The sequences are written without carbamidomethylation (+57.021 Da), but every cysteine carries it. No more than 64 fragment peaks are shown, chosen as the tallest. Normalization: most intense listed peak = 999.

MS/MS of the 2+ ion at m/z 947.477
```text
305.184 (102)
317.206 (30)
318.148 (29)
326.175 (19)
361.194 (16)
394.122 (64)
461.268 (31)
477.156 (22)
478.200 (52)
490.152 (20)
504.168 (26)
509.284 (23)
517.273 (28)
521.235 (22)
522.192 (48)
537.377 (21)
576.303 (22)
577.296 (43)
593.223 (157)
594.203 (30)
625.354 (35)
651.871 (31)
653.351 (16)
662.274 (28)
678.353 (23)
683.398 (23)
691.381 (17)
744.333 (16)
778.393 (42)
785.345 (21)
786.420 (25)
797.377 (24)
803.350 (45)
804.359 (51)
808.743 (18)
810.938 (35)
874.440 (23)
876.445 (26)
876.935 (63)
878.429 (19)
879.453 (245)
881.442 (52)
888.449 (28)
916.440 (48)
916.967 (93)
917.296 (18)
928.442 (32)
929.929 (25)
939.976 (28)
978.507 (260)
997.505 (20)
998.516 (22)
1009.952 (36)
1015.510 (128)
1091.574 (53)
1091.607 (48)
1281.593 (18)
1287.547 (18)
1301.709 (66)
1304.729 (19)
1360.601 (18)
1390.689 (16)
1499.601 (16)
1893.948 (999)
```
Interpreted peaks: 305.184 y3 | 461.268 y5 | 576.303 y6 | 778.393 y8 | 879.453 y9 | 978.507 y10 | 1091.607 y11 | 1301.709 y13 | 876.445 y17(2+) | 478.200 b5 | 593.223 b6 | 803.350 b8 | 916.440 b9 | 1015.510 b10 | 785.345 b8-18 | 997.505 b10-18 | 888.449 a9 | 1893.948 parent | 326.175 int(DPL) | 998.516 b10-18 iso1
Sequences that fit:
  AAGYDDPLLVTTTDGVGTK, confident, 99%
PTMs: none
Elemental formula: C82H132N20O31
Monoisotopic mass: 1892.9367 Da
Matched intensity: 65%
Backbone bonds with an ion: 10 of 18
From protein: Phosphoribosylformylglycinamidine cyclo-ligase (purM, A0A0H3C924)
Location: 54-72
Species: Caulobacter vibrioides
Precursor neutral mass: 1892.939 Da

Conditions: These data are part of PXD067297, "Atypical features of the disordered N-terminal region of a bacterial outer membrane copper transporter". The sample comes from Caulobacter vibrioides NA1000. Conditions of this sample: strain: NA1000; medium: PYE. The digest was prepared with trypsin. Instrument = timsTOF Pro.